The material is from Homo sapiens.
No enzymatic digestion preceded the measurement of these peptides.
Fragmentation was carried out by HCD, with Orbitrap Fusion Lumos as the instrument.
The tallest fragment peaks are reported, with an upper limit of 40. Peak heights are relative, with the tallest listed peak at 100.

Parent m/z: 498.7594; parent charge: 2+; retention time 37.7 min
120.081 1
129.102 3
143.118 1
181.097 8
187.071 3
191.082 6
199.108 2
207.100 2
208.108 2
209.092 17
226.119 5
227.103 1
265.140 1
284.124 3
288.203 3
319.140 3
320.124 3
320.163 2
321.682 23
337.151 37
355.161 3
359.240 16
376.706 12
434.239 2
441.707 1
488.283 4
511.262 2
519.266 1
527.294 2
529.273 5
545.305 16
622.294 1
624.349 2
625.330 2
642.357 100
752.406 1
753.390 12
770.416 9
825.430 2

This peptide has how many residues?
A total of 9 residues.

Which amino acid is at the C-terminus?
Residue: leucine or isoleucine (L/I).

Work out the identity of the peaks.
288.203 y2 +RL; 359.240 y3 +A; 488.283 y4 +E; 545.305 y5 +G; 642.357 y6 +P; 321.682 y6^2; 770.416 y7 +Q; 434.239 y8^2 +P; 227.103 b2 +EP; 355.161 b3 +Q; 527.294 y5-H2O; 624.349 y6-H2O; 625.330 y6-NH3; 752.406 y7-H2O; 753.390 y7-NH3; 376.706 y7-H2O^2; 209.092 b2-H2O; 337.151 b3-H2O; 199.108 a2; 187.071 int. GE; 226.119 int. PQ; 284.124 int. PGE; 511.262 int. PGEAR

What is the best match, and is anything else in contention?
EPQPGEARL (99%)

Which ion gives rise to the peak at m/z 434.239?
That's y8^2 at m/z 434.239, in other words the last 8 residues (PQPGEARL), charge 2+.

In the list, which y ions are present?
y2, y3, y4, y5, y6, y7 and y8.